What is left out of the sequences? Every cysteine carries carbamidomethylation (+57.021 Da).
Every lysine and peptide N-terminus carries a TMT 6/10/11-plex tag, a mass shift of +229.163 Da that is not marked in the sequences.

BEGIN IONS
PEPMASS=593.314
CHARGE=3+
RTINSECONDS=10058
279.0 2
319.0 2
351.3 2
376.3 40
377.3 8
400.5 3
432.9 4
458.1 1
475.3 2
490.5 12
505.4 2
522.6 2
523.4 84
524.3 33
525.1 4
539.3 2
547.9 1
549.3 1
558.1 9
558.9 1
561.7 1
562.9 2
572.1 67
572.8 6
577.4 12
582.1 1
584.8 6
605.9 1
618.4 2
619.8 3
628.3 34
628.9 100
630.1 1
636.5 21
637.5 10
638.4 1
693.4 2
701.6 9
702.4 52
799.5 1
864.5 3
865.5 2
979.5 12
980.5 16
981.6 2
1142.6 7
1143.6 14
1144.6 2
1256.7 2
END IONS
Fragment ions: 523.4: y2, 572.1: b7^2+, 376.3: y1, 628.3: b8^2+, 524.3: y2 13C, 636.5: y3, 979.5: b6, 490.5: b6^2+, 637.5: y3 13C, 377.3: y1 13C, 1142.6: b7, 432.9: b5^2+, 400.5: y4^2+, 864.5: b5, 539.3: y6^2+, 319.0: y3^2+, 505.4: y2-H2O, 618.4: y3-H2O, 562.9: b7-H2O^2+, 475.3: b2, 865.5: b5 13C
Top candidate: MNPEYDYLFK
Chance of being right: 99%
Alternative assignments: -
Modified residues: only the fixed ones; Elemental formula: C78[13C]8H126N14[15N]2O22S; Monoisotopic mass: 1776.9162 Da; Observed mass: 1776.920 Da; Stretches of unproven order: M1-N2, P3-E4

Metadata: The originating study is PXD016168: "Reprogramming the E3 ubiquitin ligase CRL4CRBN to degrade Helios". The sample material stems from Homo sapiens. Experimental condition: run type: fraction series; strain: Jurkat; material: cells; health: T-cell acute lymphoblastic leukemia cell line; time: 4 hours; tmt channels: vehicle (DMSO) x3, ALV1 1 µM, ALV2 1 µM; fraction: 13. Peptides were generated by digestion with trypsin. Instrument: Orbitrap Fusion Lumos, CID. Fragment masses are of low resolution, good to about 0.5 m/z.